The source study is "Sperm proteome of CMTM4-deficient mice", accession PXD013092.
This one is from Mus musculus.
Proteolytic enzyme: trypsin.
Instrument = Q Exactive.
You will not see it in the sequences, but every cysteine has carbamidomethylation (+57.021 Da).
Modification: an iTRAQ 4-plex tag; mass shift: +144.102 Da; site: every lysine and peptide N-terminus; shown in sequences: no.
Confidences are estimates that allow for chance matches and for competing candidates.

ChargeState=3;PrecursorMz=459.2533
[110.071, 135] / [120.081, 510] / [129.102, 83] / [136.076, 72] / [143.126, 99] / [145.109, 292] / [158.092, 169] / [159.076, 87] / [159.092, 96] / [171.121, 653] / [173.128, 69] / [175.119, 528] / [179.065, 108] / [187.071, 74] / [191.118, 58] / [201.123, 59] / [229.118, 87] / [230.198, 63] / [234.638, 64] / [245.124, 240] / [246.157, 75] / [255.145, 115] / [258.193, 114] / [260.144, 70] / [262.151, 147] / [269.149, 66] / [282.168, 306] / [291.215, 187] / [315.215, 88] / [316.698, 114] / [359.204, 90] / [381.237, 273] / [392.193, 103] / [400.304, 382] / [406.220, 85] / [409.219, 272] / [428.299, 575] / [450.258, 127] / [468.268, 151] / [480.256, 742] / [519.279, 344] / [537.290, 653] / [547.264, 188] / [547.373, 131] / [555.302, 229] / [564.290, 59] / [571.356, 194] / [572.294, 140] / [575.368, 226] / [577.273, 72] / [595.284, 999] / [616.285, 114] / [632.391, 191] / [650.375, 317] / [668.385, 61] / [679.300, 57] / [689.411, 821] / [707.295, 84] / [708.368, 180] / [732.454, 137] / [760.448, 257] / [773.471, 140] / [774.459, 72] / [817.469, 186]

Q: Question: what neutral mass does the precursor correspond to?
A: M = (m/z − 1.00728) × 3 = 1374.738 Da.

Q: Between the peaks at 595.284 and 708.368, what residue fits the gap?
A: Here the gap is 113.084, a match for leucine or isoleucine (L/I) with its residue mass of 113.084.

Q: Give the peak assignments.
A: imm. H at 110.071, imm. F at 120.081, whole tag at 145.109, y1-NH3 at 158.092, internal-DA-CO at 159.076, internal-SL-CO at 173.128, y1 at 175.119, internal-DA at 187.071, internal-SL at 201.123, internal-ID at 229.118, b3²⁺ at 234.638, y2-NH3 at 245.124, y2 at 262.151, b4-H2O²⁺ at 269.149, b1 at 282.168, b2 at 381.237, y3-NH3 at 392.193, y3 at 409.219, b3-H2O at 450.258, b3 at 468.268, y4 at 480.256, b4-H2O at 537.290, b4 at 555.302, y5-H2O at 577.273, y5 at 595.284, b5-H2O at 650.375, b5 at 668.385, y6 at 708.368

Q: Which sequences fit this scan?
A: HVSSLIDAFSR [firm, 99%]

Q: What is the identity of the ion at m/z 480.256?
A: The signal at m/z 480.256 corresponds to y4, namely the last 4 residues (AFSR), charge 1+.

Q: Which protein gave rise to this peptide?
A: Chloride channel accessory 3A2 (Clca3a2, Q9EQR4), residues 465 to 475.